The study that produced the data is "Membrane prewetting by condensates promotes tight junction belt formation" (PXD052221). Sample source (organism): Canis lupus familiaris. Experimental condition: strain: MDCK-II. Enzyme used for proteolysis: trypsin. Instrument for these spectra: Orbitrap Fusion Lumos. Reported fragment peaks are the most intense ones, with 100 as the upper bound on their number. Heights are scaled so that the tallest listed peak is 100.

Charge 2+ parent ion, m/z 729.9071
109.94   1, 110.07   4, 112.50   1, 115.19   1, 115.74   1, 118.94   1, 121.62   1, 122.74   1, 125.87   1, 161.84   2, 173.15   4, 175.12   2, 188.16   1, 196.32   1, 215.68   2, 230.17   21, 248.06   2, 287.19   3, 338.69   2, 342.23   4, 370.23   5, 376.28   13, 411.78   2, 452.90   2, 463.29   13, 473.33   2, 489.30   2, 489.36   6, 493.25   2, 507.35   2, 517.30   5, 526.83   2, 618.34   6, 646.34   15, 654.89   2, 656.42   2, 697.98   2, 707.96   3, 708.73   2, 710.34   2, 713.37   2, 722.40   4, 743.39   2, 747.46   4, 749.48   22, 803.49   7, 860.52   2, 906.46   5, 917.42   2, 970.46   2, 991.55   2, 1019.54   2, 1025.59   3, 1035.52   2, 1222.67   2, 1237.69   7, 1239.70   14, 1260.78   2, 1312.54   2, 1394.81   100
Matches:
* [TMT6plex]-GM[Oxidation]FEPYLK[TMT6plex] | 98%
Formula: C63[13C]8H109N11[15N]2O17S
Monoisotopic mass: 1457.7994 Da
Explained intensity: 32%
Cleavages seen: 5 of 7
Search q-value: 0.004
Precursor neutral mass: 1457.800 Da
Peak labels: y1 +K[TMT6plex] (376.28) | y2 +L (489.36) | y4 +PY (749.48) | y6 +FE (1025.59) | b1 +[TMT6plex]-G (287.19) | b4 +M[Oxidation]FE (710.34) | b6 +PY (970.46) | b2-CH4SO (370.23) | b3-CH4SO (517.30) | b4-CH4SO (646.34) | b5-CH4SO (743.39) | b6-CH4SO (906.46) | b7-CH4SO (1019.54) | whole tag (230.17)